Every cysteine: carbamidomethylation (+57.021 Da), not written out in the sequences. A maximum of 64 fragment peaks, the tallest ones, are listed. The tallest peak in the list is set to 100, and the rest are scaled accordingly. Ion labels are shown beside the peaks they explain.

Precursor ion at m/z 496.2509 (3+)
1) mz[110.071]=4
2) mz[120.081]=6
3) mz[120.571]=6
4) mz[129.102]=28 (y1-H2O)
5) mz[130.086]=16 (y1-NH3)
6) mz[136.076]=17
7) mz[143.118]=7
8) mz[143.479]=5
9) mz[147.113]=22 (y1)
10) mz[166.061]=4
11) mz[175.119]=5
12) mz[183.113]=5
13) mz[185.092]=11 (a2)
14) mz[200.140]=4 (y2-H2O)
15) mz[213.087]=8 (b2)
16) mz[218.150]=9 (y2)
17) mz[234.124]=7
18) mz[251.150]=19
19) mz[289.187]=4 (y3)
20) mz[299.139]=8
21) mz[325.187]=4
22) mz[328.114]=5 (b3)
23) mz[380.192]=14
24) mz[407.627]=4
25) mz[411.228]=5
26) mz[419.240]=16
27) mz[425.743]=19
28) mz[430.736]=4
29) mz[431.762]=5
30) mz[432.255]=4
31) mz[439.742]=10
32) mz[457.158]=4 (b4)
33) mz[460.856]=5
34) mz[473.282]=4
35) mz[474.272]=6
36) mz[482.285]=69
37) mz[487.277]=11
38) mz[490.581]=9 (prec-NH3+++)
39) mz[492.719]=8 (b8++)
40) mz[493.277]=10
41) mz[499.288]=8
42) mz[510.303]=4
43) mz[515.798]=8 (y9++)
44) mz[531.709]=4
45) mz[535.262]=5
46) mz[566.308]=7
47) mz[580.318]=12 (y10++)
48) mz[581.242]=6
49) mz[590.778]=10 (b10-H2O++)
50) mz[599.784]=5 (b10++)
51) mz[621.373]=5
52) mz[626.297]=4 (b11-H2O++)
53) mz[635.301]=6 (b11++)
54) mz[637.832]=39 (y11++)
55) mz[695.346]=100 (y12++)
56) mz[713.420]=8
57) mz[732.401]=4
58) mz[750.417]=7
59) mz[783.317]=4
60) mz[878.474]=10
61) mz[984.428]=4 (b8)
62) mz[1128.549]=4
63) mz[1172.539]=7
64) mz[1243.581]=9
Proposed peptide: PDDEIEREITAAK 99%
Mods: none | Molecular formula: C62H103N17O25 | Calculated monoisotopic mass: 1485.7311 Da | Mass error: -0.2 ppm | Bond coverage: 8 of 12 | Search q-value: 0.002 | Taxon: Caenorhabditis elegans | Termini: one end was not made by the enzyme

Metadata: Species: Caenorhabditis elegans. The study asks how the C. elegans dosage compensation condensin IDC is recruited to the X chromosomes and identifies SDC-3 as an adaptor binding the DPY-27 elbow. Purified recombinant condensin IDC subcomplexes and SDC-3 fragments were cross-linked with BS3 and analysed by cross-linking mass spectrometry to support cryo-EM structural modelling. The sample: treatment: BS3 cross-linking; dose: 0.5 mM BS3; extract: in-gel trypsin digest of cross-linked bands. Digested with trypsin. Measurements were performed with Orbitrap Ascend as the instrument.